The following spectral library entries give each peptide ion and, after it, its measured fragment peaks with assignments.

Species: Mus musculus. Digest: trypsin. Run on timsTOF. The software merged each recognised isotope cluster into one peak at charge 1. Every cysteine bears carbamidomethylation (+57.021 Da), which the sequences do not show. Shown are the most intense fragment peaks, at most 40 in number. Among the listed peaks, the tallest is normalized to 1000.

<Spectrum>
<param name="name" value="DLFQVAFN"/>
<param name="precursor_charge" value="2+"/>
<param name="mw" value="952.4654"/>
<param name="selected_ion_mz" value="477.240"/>
<peak_mz>69.071 70.066 72.082 74.061 84.045 84.081 86.097 87.056 88.040 101.072 102.055 120.081 129.102 132.102 133.061 136.076 143.118 147.113 159.092 165.103 166.086 171.113 173.128 183.113 191.118 199.181 200.140 201.124 219.112 227.176 229.119 229.154 263.102 276.134 280.129 299.172 375.202 376.188 504.245 614.350</peak_mz>
<RelativeIntensity>34 249 253 35 68 73 940 179 54 63 34 1000 66 37 603 104 72 30 31 44 33 39 36 43 70 74 37 350 52 66 128 67 76 205 94 35 46 46 42 45</RelativeIntensity>
<assignment>"" "" "imm V" "" "imm Q-NH3" "" "imm L/I" "imm N" "a_1" "imm Q" "" "imm F" "" "" "y_1" "" "internal VA-CO" "" "" "" "" "internal VA" "" "" "internal AF-CO" "" "" "a_2" "internal AF" "" "b_2" "" "y_2-NH3" "internal FQ" "y_2" "internal QVA" "internal FQV" "b_3" "b_4" ""</assignment>
</Spectrum>
Certainty: very likely